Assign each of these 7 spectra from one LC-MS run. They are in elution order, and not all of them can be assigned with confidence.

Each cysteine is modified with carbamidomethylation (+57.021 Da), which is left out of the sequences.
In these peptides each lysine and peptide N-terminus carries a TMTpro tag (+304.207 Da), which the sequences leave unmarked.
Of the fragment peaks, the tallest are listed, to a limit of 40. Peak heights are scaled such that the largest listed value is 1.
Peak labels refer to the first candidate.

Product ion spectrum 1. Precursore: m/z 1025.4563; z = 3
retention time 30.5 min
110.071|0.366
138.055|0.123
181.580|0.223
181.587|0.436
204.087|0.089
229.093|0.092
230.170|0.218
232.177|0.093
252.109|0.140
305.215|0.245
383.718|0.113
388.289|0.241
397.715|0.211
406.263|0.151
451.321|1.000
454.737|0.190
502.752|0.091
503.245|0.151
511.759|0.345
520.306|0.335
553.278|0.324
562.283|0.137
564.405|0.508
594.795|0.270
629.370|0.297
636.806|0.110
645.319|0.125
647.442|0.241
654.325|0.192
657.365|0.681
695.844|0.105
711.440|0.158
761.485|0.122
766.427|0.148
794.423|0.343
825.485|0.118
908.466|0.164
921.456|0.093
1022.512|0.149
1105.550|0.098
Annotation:
imm(H): 110.071
internal NN: 229.093
internal NH: 252.109
tag ion: 305.215
b4++: 397.715
b1: 406.263
y1: 451.321
b5++: 454.737
b6-H2O++: 502.752
b6-NH3++: 503.245
b6++: 511.759
b2: 520.306
b7-H2O++: 553.278
b7++: 562.283
y2: 564.405
a3: 629.370
y3-CH4SO: 647.442
b9-H3PO4++: 654.325
b3: 657.365
y3: 711.440
y4-CH4SO: 761.485
a4: 766.427
b4: 794.423
y4: 825.485
b5: 908.466
b6: 1022.512
b7-H2O: 1105.550
First choice: TNHHNNTTT[+79.9663]TSSSSS[+79.9663]NNNM[+15.9949]LK, 10%; else TNHHNNTTT[+79.9663]TSSSS[+79.9663]SNNNM[+15.9949]LK, 10%; else TNHHNNTTT[+79.9663]TSSS[+79.9663]SSNNNM[+15.9949]LK, 10%; else TNHHNNTTT[+79.9663]TSS[+79.9663]SSSNNNM[+15.9949]LK, 10%; else another sequence or form, 60%
Too few site-determining ions to place the modification firmly.

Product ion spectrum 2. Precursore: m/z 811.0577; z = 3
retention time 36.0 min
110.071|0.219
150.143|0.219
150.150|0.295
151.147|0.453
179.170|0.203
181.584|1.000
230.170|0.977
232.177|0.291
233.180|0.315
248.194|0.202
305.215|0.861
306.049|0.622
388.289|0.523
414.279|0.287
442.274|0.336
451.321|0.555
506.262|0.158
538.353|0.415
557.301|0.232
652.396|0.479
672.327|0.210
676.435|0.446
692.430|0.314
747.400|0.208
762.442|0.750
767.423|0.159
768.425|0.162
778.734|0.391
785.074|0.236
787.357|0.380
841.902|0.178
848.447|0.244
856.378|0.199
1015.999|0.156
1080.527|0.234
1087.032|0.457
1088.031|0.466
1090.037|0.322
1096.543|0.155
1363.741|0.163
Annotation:
imm(H): 110.071
tag ion: 305.215
a1: 414.279
b1: 442.274
y1: 451.321
y2: 538.353
b2: 557.301
y3: 652.396
b3: 672.327
y4: 767.423
b4: 787.357
b5-H3PO4: 856.378
First choice: HDDDS[+79.9663]KYDDNSK, 90%; else HDDDSKY[+79.9663]DDNSK, 10%
Too few site-determining ions to place the modification firmly.
Mods: phosphorylation on S5

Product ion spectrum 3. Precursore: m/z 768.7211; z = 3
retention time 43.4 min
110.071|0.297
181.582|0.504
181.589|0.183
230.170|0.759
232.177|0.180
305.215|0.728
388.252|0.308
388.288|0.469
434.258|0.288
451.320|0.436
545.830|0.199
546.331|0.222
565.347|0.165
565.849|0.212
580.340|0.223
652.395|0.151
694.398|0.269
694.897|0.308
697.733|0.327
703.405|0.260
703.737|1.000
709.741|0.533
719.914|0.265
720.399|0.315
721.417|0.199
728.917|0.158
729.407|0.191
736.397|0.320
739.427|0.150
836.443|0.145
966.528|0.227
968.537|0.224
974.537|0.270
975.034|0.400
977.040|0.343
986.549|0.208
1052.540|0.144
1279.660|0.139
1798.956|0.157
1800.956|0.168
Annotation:
imm(H): 110.071
tag ion: 305.215
b1: 434.258
y1: 451.320
b4++: 545.830
b4++ isotope: 546.331
b5-H3PO4++: 580.340
y3: 652.395
b7-H3PO4++: 694.398
b7-H3PO4++ isotope: 694.897
y4-H3PO4: 721.417
y5-H3PO4: 836.443
First choice: ESKHS[+79.9663]LDS[+79.9663]SNK, 90%; else ES[+79.9663]KHSLDS[+79.9663]SNK, 10%
Too few site-determining ions to place the modification firmly.
Mods: phosphorylation on S5 and phosphorylation on S8

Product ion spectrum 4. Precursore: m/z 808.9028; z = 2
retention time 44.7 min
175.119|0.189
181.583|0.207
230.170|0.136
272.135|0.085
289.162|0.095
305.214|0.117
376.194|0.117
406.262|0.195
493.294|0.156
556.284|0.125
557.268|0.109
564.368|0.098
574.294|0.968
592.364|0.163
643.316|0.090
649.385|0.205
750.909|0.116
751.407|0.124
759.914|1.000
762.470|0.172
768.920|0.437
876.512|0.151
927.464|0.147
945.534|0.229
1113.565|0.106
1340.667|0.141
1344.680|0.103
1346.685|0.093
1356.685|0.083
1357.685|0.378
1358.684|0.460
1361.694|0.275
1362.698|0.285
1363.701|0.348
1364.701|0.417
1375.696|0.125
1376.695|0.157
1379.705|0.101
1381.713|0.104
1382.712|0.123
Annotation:
y1: 175.119
y2-NH3: 272.135
y2: 289.162
tag ion: 305.214
y3: 376.194
b1: 406.262
b2: 493.294
y5-H2O: 556.284
y5-NH3: 557.268
a3: 564.368
y5: 574.294
b3: 592.364
y6-H3PO4: 643.316
b4: 649.385
parent-H3PO4++: 759.914
b5: 762.470
b6: 876.512
y9-H3PO4: 927.464
b7-H3PO4: 945.534
y11-H3PO4: 1113.565
First choice: TSVGLNS[+79.9663]PTSNR, 99%
Mods: phosphorylation on S7

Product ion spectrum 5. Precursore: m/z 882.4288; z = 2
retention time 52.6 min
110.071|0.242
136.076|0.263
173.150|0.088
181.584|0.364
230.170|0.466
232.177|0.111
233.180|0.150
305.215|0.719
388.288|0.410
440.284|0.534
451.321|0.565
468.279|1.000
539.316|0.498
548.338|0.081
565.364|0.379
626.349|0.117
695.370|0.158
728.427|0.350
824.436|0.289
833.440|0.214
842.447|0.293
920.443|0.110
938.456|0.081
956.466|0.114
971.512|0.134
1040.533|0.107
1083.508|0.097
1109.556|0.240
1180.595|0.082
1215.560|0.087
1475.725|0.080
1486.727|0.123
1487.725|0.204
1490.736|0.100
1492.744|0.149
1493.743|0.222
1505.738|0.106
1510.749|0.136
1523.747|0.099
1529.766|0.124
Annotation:
imm(Y): 136.076
tag ion: 305.215
a1: 440.284
y1: 451.321
b1: 468.279
b2: 539.316
y2-NH3: 548.338
y2: 565.364
b3: 626.349
b4-H3PO4: 695.370
y3: 728.427
parent-H3PO4++: 833.440
b6-H3PO4: 938.456
y5: 971.512
y6-H3PO4: 1040.533
b8-H3PO4: 1215.560
First choice: YASS[+79.9663]NEYNK, 99%
Mods: phosphorylation on S4

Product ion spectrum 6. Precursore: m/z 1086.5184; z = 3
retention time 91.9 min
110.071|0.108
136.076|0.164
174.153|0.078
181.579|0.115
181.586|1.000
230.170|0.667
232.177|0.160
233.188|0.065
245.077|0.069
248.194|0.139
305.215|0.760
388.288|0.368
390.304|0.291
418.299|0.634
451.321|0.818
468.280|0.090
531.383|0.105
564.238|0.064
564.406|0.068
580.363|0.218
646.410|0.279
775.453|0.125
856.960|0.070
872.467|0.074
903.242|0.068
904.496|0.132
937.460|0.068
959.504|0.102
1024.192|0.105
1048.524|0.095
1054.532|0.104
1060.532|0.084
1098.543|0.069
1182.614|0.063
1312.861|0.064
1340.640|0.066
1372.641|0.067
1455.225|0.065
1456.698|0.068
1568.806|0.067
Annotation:
imm(Y): 136.076
tag ion: 305.215
a1: 390.304
b1: 418.299
y1: 451.321
b2: 531.383
y2: 580.363
b3: 646.410
b4: 775.453
y4: 872.467
b5: 904.496
y5: 959.504
First choice: LLDEEYNKDENCS[+79.9663]SYEEK, 55%; else LLDEEY[+79.9663]NKDENCSSYEEK, 35%; else LLDEEYNKDENCSS[+79.9663]YEEK, 5%
Too few site-determining ions to place the modification firmly.

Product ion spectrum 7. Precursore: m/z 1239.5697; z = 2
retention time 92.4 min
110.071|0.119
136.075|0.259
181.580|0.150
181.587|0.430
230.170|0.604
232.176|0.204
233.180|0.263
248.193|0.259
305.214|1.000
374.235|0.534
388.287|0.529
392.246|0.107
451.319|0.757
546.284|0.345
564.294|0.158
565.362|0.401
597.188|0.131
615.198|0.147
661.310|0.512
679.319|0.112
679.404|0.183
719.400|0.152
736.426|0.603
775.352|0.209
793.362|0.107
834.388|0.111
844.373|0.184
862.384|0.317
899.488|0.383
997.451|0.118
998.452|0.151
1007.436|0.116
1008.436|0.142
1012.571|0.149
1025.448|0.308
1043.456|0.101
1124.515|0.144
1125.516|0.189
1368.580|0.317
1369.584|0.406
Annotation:
imm(Y): 136.075
tag ion: 305.214
b1: 392.246
y1: 451.319
b3-H2O: 546.284
b3: 564.294
y2: 565.362
b4-H2O: 661.310
b4: 679.319
y3: 679.404
y4-NH3: 719.400
y4: 736.426
b5-H2O: 775.352
b5: 793.362
y11-H2O++: 834.388
b6-H3PO4: 862.384
y5: 899.488
y6: 1012.571
b7-H3PO4: 1025.448
b8-H3PO4: 1124.515
b8-H3PO4 isotope: 1125.516
b10-H3PO4: 1368.580
b10-H3PO4 isotope: 1369.584
First choice: SGDDNS[+79.9663]YVEDIYGNNK, 90%; else S[+79.9663]GDDNSYVEDIYGNNK, 10%
Too few site-determining ions to place the modification firmly.
Mods: phosphorylation on S6

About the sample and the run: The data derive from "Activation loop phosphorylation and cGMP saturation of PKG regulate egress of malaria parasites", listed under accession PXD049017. Sample source (organism): Plasmodium falciparum 3D7. The study examines how stimulation loop phosphorylation (T695) and cGMP binding regulate the Plasmodium falciparum cGMP-dependent protein kinase PKG during egress. Schizonts from a PKG-GFP control line and rapamycin-treated T695A and T695E mutant lines were synchronised with compound 2, released for 15 minutes, and profiled by TMTpro 18-plex phosphoproteomics. All conditions are mixed in each run. Conditions of this sample: strain: 3D7; material: schizonts; treatment: compound 2 for 2 h then washout for 15 min; extract: phosphopeptides (SMOAC TiO2 and Fe-NTA), high pH reversed-phase fraction; tmt mix: PKG-GFP control, pkg T695A and pkg T695E lines (rapamycin treated), 3 biological x 2 technical replicates; fraction: 4. Protein digestion was performed with trypsin. For these measurements the instrument was Orbitrap Eclipse and fragmentation was done by HCD.